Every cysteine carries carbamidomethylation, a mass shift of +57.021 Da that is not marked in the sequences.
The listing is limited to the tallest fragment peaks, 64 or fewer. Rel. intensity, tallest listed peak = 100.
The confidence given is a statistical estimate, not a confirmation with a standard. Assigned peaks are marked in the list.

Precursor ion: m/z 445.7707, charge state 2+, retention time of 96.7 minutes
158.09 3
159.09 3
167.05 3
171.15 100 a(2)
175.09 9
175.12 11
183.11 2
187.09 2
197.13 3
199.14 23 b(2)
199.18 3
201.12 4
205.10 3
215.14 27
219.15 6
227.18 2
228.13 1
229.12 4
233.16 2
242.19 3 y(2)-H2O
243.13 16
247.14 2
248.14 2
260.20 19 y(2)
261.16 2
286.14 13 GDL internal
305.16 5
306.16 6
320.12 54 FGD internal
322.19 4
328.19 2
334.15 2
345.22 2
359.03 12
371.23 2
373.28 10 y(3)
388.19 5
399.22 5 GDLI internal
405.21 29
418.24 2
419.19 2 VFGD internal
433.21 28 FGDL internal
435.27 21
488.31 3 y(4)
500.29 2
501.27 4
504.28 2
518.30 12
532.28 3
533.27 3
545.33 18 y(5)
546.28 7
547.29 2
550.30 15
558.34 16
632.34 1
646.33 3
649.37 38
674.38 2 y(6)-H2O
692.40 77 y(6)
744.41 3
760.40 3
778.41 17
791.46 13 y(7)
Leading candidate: VVFGDLIK (99%)
Mods: none
Formula: C43H71N9O11
Mass error: -0.5 ppm
Bond coverage: 6 of 7
Protein's organism: Ruegeria pomeroyi
Neutral mass: 889.527 Da
Order not fixed by the main ion series: I7-K8
Another precursor seems to contribute: LEVDLFR (2+), giving 175.12 is y(1) | 243.13 is b(2) | 322.19 is y(2) | 435.27 is y(3) | 550.30 is y(4) | 649.37 is y(5) | 778.41 is y(6)

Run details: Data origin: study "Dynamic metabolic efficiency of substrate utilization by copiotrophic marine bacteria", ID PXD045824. Species in the dataset: Alteromonas macleodii and Ruegeria pomeroyi DSS-3. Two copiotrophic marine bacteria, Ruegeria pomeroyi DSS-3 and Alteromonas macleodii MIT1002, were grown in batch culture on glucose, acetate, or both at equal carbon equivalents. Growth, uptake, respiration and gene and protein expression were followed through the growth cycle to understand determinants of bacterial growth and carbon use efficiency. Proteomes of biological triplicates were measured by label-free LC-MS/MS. Conditions of this sample: strain: DSS-3; material: cells; medium: acetate. Proteins were subjected to digestion with trypsin. MS used: Orbitrap Fusion.